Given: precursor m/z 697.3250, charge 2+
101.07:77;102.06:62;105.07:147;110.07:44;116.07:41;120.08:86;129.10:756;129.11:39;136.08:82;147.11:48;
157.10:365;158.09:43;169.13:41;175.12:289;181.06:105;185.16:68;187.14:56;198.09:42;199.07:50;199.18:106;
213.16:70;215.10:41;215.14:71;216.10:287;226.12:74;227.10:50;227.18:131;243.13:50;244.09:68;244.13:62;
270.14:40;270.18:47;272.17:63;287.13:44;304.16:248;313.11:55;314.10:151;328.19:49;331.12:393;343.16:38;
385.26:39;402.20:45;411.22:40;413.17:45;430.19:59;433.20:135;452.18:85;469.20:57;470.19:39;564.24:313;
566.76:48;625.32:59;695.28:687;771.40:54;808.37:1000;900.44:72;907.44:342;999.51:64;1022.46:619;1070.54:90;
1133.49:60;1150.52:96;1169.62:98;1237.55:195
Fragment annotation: 175.12 = y1 +R, 304.16 = y2 +E, 433.20 = y3 +E, 564.24 = y4 +M, 695.28 = y5 +M, 808.37 = y6 +L, 907.44 = y7 +V, 1022.46 = y8 +D, 1150.52 = y9 +Q, 1237.55 = y10 +S, 157.10 = b2 +GV, 244.13 = b3 +S, 158.09 = y1-NH3, 287.13 = y2-NH3, 1133.49 = y9-NH3, 566.76 = y9-H2O²⁺, 226.12 = b3-H2O, 469.20 = b5-H2O, 470.19 = b5-NH3, 129.10 = a2, 185.16 = internal-VL-CO, 198.09 = internal-SQ-H2O, 213.16 = internal-VL, 215.10 = internal-DV, 216.10 = internal-SQ, 244.09 = internal-QD, 313.11 = internal-SQD-H2O, 328.19 = internal-DVL, 331.12 = internal-SQD, 343.16 = internal-QDV, 430.19 = internal-VSQD, 101.07 = Q immonium, 102.06 = E immonium
ID: GVSQDVLMMEER [high]
Modifications: none
Molecular formula: C56H96N16O21S2
Monoisotopic mass: 1392.6377 Da
Share of listed intensity explained: 76%
Bond coverage: 10 of 11
Protein match: Canalicular multispecific organic anion transporter 1 (abcc2, A0A8P4K7F6)
Residues: 323-334
Organism: Dicentrarchus labrax
Residues whose order the peaks leave open: G1-V2

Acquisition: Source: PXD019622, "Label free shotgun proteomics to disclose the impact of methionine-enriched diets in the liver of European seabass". The analysed material came from Dicentrarchus labrax. Sample conditions: material: liver; time: 85 days of feeding. The enzyme used for digestion was trypsin. Instrument: Q Exactive.